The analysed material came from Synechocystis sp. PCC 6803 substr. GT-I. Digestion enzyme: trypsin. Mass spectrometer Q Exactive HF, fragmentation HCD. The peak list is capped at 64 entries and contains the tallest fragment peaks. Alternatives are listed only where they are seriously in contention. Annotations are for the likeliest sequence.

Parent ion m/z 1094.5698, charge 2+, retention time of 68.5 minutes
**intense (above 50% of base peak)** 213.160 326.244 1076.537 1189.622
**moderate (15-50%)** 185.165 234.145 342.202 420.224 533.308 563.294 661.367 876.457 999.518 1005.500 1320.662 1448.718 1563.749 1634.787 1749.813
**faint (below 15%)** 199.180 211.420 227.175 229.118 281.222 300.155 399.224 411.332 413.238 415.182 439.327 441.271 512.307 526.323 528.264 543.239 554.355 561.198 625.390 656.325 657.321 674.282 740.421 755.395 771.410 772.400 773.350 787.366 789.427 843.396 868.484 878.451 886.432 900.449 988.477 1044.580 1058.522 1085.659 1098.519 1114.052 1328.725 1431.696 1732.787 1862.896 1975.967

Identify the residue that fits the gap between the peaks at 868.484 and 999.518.
A difference of 131.034 is observed; it matches methionine (M), residue mass 131.040.

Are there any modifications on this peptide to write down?
No modifications to list.

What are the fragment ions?
y2 +SK = 234.145, y3 +W = 420.224, y4 +L = 533.308, y5 +Q = 661.367, y6 +Q = 789.427, y7 +S = 876.457, y8 +E = 1005.500, y9 +A = 1076.537, y10 +I = 1189.622, y11 +M = 1320.662, y12 +Q = 1448.718, y13 +D = 1563.749, y14 +A = 1634.787, y15 +D = 1749.813, y16 +I = 1862.896, y17 +L = 1975.967, b2 +LV = 213.160, b3 +L = 326.244, b4 +I = 439.327, b5 +D = 554.355, b6 +A = 625.390, b7 +D = 740.421, b8 +Q = 868.484, b9 +M = 999.518, y6-18 = 771.410, y6-17 = 772.400, y9-18 = 1058.522, y12-17 = 1431.696, y15-17 = 1732.787, a2 = 185.165, a4 = 411.332, internal-LI-28 = 199.180, internal-LI = 227.175, internal-ID = 229.118, internal-IDA = 300.155, internal-LID = 342.202, internal-LIDA = 413.238, internal-IDAD = 415.182, internal-VLID = 441.271

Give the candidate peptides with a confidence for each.
LVLIDADQMIAESQQLWSK [99%]

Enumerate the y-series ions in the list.
y2, y3, y4, y5, y6, y7, y8, y9, y10, y11, y12, y13, y14, y15, y16 and y17.

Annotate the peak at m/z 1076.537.
Assignment for m/z 1076.537: y9, i.e. the last 9 residues (AESQQLWSK), charge 1+.